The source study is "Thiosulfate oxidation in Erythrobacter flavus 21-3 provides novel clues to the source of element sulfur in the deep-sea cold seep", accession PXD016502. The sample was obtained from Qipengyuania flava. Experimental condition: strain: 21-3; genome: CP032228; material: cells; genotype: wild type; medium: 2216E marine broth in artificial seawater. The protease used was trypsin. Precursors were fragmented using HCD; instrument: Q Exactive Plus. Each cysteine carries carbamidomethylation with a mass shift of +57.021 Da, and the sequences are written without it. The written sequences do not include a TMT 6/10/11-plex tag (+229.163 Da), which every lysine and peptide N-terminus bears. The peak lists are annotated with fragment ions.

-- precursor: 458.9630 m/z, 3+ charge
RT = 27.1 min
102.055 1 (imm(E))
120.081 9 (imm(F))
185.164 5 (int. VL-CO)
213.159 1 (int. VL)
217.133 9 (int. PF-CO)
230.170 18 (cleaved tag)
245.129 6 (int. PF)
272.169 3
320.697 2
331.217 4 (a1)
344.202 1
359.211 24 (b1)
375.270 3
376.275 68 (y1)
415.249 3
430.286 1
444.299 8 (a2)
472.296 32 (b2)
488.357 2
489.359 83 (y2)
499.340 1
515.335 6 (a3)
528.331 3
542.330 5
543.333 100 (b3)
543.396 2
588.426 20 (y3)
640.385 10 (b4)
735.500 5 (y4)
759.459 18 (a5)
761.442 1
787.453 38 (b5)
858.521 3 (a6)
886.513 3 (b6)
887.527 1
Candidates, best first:
1. EIAPFVLK [firm, 99%]
Mods: only the fixed ones
Formula: C61[13C]8H113N11[15N]2O15
Precursor mass error: -1.2 ppm
Explained intensity: 94%
Bond coverage: 7 of 7
Organism: Qipengyuania flava
Stretches of unproven order: none